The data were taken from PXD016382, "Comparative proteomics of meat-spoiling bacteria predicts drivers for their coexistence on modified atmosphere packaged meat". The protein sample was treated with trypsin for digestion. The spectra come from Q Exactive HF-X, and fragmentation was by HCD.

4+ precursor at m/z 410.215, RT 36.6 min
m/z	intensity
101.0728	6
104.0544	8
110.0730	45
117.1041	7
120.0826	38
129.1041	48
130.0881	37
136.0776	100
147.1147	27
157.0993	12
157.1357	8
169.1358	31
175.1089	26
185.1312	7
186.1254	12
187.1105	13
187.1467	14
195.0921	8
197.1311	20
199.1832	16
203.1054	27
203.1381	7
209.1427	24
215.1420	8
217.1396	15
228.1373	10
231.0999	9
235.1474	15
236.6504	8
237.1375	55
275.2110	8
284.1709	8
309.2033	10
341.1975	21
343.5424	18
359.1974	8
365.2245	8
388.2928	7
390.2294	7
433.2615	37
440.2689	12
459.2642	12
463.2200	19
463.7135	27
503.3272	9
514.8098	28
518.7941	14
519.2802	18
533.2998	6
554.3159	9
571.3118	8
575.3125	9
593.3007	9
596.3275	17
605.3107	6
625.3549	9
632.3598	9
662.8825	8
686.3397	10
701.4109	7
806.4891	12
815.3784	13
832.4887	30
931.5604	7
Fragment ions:
| m/z | ion |
|---|---|
| 101.07 | imm(Q) |
| 104.05 | imm(M) |
| 110.07 | imm(H) |
| 129.10 | y1-18 |
| 130.09 | y1-17 |
| 136.08 | imm(Y) |
| 147.11 | y1 |
| 157.10 | int VG |
| 169.14 | int VP-28 |
| 195.09 | int GH |
| 197.13 | int VP |
| 209.14 | a2 |
| 228.14 | int VQ |
| 237.14 | b2 |
| 341.20 | y3 |
| 433.26 | b4 |
| 440.27 | y4 |
| 459.26 | int VPVY |
| 463.22 | y8-18^2 |
| 463.71 | y8-17^2 |
| 571.31 | y5 |
| 596.33 | b5 |
| 686.34 | y6 |
| 815.38 | y7 |
Candidate peptides:
1. HVPVYVQEDMVGHK - 99%
Modified residues: none | Chemical formula: C73H112N20O21S | Bonds covered: 9 of 13 | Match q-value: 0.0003 | Stretches of unproven order: H1-V2, P3-V4, V6-Q7, G12-H13